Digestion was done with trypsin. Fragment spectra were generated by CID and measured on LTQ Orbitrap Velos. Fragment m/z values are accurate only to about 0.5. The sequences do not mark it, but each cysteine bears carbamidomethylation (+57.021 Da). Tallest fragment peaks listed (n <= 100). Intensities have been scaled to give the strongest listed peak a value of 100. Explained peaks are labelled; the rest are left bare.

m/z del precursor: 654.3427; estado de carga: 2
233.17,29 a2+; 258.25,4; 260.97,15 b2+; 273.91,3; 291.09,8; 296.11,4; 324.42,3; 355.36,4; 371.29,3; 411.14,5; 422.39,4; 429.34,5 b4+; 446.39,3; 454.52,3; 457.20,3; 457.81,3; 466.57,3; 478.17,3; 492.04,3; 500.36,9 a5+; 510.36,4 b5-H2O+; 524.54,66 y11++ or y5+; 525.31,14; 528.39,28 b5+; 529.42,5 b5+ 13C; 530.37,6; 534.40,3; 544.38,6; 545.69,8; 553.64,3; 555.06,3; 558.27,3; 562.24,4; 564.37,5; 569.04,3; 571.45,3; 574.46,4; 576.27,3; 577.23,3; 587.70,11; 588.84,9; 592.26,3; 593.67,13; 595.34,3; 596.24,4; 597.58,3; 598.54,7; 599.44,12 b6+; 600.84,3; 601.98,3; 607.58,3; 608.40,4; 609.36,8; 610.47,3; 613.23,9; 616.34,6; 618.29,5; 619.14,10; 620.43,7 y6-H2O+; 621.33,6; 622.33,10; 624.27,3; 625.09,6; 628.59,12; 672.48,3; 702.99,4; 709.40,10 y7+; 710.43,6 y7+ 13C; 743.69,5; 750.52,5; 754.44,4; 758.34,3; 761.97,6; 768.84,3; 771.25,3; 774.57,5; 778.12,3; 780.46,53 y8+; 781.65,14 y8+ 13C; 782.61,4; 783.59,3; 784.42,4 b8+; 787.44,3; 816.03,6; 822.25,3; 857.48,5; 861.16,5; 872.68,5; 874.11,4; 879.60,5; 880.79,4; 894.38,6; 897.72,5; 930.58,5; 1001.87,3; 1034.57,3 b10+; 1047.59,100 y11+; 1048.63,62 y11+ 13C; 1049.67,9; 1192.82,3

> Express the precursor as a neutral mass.
1306.671 Da = 2 × (m/z − 1.00728).

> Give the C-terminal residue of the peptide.
Glycine (G).

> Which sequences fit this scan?
M[Oxidation]IPAVAANIHPTG
Match probability: 0.99

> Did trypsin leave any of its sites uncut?
The peptide contains none.